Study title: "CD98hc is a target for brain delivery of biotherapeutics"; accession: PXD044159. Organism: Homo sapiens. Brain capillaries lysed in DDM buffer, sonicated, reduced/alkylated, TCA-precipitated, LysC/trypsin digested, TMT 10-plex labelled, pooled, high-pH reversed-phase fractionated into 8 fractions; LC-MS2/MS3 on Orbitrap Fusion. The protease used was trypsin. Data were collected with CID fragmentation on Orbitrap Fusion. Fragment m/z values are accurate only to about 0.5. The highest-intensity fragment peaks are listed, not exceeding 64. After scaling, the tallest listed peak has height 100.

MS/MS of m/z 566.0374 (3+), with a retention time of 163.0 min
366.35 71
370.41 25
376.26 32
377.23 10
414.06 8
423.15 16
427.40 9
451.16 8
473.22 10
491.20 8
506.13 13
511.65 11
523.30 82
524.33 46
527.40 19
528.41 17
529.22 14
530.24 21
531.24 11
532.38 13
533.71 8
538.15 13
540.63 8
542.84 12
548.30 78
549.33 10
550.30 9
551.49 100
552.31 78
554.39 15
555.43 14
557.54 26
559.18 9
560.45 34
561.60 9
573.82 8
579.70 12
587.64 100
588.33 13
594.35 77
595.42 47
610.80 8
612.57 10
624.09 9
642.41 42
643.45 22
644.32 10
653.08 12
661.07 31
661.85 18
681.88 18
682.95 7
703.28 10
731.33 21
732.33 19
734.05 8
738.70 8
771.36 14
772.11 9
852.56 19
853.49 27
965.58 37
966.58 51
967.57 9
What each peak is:
376.26: y1
523.30: y2
594.35: y3
731.33: y4
366.35: y4 2+
642.41: b4
370.41: b5 2+
852.56: b6
965.58: b7
587.64: b9 2+
661.07: b10 2+
377.23: y1 13C
643.45: b4 13C
Likeliest peptide: [+229.1629]-SVIIPLLHAFK[+229.1629] (very high, 99%)
Formula: C77[13C]8H140N16[15N]2O17; Precursor mass error: +3.0 ppm; Share of listed intensity explained: 37%; Bond coverage: 7 of 10; Protein: Lysosomal-trafficking regulator (LYST, Q99698); Organism: Homo sapiens; Residues the ladder does not order: S1-I4